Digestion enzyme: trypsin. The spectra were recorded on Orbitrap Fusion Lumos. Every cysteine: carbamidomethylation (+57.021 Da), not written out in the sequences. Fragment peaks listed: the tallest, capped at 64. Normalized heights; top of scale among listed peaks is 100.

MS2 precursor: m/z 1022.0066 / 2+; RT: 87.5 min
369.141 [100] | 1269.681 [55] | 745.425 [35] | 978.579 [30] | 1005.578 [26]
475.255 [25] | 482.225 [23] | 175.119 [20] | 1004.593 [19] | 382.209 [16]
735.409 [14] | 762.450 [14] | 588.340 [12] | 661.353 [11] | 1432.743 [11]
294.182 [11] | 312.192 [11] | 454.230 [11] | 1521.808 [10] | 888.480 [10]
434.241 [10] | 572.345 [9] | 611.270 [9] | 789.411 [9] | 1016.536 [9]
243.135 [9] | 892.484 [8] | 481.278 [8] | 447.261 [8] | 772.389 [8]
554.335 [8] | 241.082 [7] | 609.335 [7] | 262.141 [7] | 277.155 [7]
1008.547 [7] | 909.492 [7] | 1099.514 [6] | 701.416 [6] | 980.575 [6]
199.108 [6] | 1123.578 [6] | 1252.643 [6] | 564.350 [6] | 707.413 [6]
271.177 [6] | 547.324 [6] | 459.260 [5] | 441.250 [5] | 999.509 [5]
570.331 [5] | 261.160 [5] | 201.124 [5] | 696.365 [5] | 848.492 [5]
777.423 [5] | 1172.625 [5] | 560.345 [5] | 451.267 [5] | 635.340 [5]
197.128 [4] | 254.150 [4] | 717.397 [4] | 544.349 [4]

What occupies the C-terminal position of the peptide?
It is lysine (K).

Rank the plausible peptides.
(-17.03)-QEQLEYPGVQVQSVNVDK
Confidence: almost certain, 99%
Alternatives: n/a

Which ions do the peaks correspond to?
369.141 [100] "b3" | 1269.681 [55] "y12" | 745.425 [35] "?" | 978.579 [30] "?" | 1005.578 [26] "?"
475.255 [25] "y4" | 482.225 [23] "b4" | 175.119 [20] "?" | 1004.593 [19] "?" | 382.209 [16] "int PGVQ"
735.409 [14] "?" | 762.450 [14] "?" | 588.340 [12] "?" | 661.353 [11] "y6" | 1432.743 [11] "y13"
294.182 [11] "?" | 312.192 [11] "?" | 454.230 [11] "a4" | 1521.808 [10] "?" | 888.480 [10] "y8"
434.241 [10] "?" | 572.345 [9] "?" | 611.270 [9] "b5" | 789.411 [9] "y7" | 1016.536 [9] "y9"
243.135 [9] "int LE" | 892.484 [8] "?" | 481.278 [8] "int PGVQV" | 447.261 [8] "?" | 772.389 [8] "y7-NH3"
554.335 [8] "?" | 241.082 [7] "b2" | 609.335 [7] "int PGVQVQ" | 262.141 [7] "y2" | 277.155 [7] "?"
1008.547 [7] "?" | 909.492 [7] "?" | 1099.514 [6] "?" | 701.416 [6] "?" | 980.575 [6] "?"
199.108 [6] "?" | 1123.578 [6] "?" | 1252.643 [6] "?" | 564.350 [6] "?" | 707.413 [6] "?"
271.177 [6] "?" | 547.324 [6] "?" | 459.260 [5] "?" | 441.250 [5] "?" | 999.509 [5] "y9-NH3"
570.331 [5] "?" | 261.160 [5] "?" | 201.124 [5] "?" | 696.365 [5] "?" | 848.492 [5] "?"
777.423 [5] "?" | 1172.625 [5] "y11" | 560.345 [5] "?" | 451.267 [5] "?" | 635.340 [5] "y12 2+"
197.128 [4] "?" | 254.150 [4] "int PGV" | 717.397 [4] "?" | 544.349 [4] "?"

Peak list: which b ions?
b2, b3, b4 and b5.

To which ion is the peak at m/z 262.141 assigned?
m/z 262.141, ion y2, the last 2 residues (DK), charge 1+.